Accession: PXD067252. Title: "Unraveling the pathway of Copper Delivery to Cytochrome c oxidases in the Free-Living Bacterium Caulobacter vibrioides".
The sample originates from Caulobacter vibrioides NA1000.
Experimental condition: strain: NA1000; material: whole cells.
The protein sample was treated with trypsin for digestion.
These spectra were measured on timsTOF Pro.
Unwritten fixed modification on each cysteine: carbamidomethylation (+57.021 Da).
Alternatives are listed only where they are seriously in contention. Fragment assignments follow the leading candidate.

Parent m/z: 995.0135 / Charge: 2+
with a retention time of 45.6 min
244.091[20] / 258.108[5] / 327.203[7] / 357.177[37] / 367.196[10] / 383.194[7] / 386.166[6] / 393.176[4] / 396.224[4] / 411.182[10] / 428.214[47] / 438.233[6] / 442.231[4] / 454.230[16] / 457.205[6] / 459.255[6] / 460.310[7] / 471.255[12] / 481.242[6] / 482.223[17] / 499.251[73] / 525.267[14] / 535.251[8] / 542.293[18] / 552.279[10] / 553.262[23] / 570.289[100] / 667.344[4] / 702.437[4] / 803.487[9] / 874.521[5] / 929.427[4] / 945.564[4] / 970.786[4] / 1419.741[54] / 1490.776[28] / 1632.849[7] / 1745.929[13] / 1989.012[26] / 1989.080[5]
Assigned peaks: 460.310 is y4; 702.437 is y6; 803.487 is y7; 874.521 is y8; 945.564 is y9; 1419.741 is y13; 1490.776 is y14; 1632.849 is y16; 1745.929 is y17; 244.091 is b2; 357.177 is b3; 428.214 is b4; 499.251 is b5; 570.289 is b6; 667.344 is b7; 929.427 is b9; 411.182 is b4-NH3; 481.242 is b5-H2O; 482.223 is b5-NH3; 552.279 is b6-H2O; 553.262 is b6-NH3; 471.255 is a5; 542.293 is a6; 1989.012 is precursor; 258.108 is DAA internal; 327.203 is LAAA internal
What it could be:
#1 DQLAAAPDFDAATLETVLK [0.99]
Formula: C88H141N21O31
Bond coverage: 12 of 18
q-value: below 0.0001
Source protein: Glutamate--tRNA ligase (gltX, Q9A721)
Position in protein: 398-416
Species: Caulobacter vibrioides
Residues the ladder does not order: D1-Q2, D8-F9, L14-E15, T16-K19